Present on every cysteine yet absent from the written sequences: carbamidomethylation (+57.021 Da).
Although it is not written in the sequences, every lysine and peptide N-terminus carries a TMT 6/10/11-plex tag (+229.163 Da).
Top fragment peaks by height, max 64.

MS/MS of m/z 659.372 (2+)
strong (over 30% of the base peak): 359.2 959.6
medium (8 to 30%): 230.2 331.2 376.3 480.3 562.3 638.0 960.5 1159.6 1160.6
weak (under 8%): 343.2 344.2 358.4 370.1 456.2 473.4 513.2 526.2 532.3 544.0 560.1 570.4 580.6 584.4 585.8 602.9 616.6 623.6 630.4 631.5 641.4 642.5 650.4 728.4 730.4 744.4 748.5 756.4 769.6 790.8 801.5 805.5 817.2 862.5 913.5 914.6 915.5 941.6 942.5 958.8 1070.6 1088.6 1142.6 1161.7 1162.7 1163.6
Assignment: EPGGWWK, almost certain, 99%
Formula: C58[13C]8H94N12[15N]2O14
Intensity explained: 65%
Bond coverage: 6 of 6
Protein match: 1-phosphatidylinositol 4,5-bisphosphate phosphodiesterase gamma-2 (PLCG2, P16885)
Protein positions: 802-808
Species: Homo sapiens
Precursor neutral mass: 1316.729 Da
Fragment assignments: y6 959.6, b1 359.2, a1 331.2, y2 562.3, y1 376.3, y6(2+) 480.3, y6+i 960.5, b5 756.4, p-H2O(2+) 650.4, y4 805.5, b3 513.2, y5 862.5, y3 748.5, b4 570.4, a6 914.6, a5 728.4

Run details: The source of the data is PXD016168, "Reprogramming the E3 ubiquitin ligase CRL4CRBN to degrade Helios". This one is from Homo sapiens. Recorded for this sample: run type: fraction series; strain: Jurkat; material: cells; health: T-cell acute lymphoblastic leukemia cell line; time: 4 hours; tmt channels: vehicle (DMSO) x3, ALV1 1 µM, ALV2 1 µM; fraction: 9. Proteins were cut into peptides with trypsin. Acquisition: CID on Orbitrap Fusion Lumos. Fragment tolerance: 0.5 m/z.